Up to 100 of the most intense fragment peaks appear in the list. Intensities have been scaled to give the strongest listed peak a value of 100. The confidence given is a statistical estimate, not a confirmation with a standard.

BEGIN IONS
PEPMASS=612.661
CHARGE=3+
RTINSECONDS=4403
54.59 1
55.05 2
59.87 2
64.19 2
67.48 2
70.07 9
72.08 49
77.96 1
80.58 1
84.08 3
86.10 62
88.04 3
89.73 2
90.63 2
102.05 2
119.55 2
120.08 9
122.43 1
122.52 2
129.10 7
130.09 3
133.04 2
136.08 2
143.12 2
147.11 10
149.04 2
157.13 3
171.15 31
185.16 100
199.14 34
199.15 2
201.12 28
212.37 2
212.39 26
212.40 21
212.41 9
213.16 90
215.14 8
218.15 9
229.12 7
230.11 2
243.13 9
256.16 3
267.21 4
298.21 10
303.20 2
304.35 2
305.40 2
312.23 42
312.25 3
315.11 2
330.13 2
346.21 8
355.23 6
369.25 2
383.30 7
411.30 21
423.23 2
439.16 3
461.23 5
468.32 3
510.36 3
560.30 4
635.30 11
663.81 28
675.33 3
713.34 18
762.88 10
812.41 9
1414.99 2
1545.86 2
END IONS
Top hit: LVVVVGPC(cam)SIHDVDQAK [confident, 99%]
Modifications: carbamidomethylation on C8; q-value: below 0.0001; Source protein: Phospho-2-dehydro-3-deoxyheptonate aldolase (CNAG_01400, J9VJU9)
Fragment matches: 185.16: a2, 213.16: b2, 86.10: immonium L/I, 72.08: immonium V, 312.23: b3, 199.14: internal VV, 171.15: internal VV-CO, 663.81: y12²⁺, 201.12: y2-NH3, 411.30: b4, 713.34: y13²⁺, 635.30: y11²⁺, 298.21: internal VVV, 147.11: y1, 762.88: y14²⁺, 70.07: immonium P, 218.15: y2, 346.21: y3, 129.10: y1-H2O, 383.30: a4, 355.23: internal VVVG, 461.23: y4, 560.30: y5, 84.08: immonium K-NH3, 130.09: y1-NH3, 256.16: internal VVG, 88.04: immonium D, 510.36: b5, 675.33: y6, 315.11: internal GPC(cam), 330.13: internal DVD, 133.04: immonium C(cam)

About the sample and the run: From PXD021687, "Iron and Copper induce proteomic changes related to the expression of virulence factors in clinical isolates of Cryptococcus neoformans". Source organism: Cryptococcus neoformans VNI. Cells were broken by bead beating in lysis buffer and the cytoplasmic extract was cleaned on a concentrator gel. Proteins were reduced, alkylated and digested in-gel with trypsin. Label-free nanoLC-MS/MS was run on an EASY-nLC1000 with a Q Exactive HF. Recorded for this sample: strain: clinical isolate 2807 (VNI); material: cytoplasmic protein extract of yeast cells; medium: minimal medium. The sample was digested using trypsin. The mass spectrometer was Q Exactive HF.